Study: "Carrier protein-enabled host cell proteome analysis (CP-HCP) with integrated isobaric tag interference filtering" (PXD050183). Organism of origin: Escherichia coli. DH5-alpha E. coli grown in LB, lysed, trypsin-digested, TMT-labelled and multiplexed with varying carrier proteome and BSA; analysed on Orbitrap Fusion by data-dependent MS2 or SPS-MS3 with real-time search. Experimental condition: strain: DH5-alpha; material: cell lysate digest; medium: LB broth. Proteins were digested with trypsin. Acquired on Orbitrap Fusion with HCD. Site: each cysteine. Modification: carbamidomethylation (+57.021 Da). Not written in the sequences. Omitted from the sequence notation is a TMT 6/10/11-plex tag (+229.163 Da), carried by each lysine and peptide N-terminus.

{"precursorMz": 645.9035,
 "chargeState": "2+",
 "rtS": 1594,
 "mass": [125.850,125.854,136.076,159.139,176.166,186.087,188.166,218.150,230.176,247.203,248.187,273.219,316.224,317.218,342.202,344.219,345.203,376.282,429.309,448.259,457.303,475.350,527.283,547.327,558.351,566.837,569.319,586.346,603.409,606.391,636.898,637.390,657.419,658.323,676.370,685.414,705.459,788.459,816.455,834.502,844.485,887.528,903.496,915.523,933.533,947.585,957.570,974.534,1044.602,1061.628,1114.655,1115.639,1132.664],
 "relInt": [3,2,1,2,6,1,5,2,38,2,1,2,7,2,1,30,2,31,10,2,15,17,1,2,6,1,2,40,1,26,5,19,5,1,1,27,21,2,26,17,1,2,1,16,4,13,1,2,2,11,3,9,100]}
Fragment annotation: y1+ at 376.282; y2+ at 475.350; y3+ at 606.391; y4+ at 705.459; y5+ at 834.502; y6+ at 947.585; b1+ at 344.219; b2+ at 457.303; b3+ at 586.346; b4+ at 685.414; b5+ at 816.455; b6+ at 915.523; b3-NH3+ at 569.319; a1+ at 316.224; a2+ at 429.309; a3+ at 558.351; a4+ at 657.419; a5+ at 788.459; a6+ at 887.528; p-H2O++ at 636.898; p-NH3++ at 637.390
Best hit: NLEVMVK (prob. 99%)
Monoisotopic mass: 1289.7783 Da
Precursor mass error: +11.0 ppm
Explained intensity: 61%
Bond coverage: 6 of 6
Protein: Small ribosomal subunit protein uS11 (rpsK, P0A7S1)
Location: 81-87
Protein's organism: Escherichia coli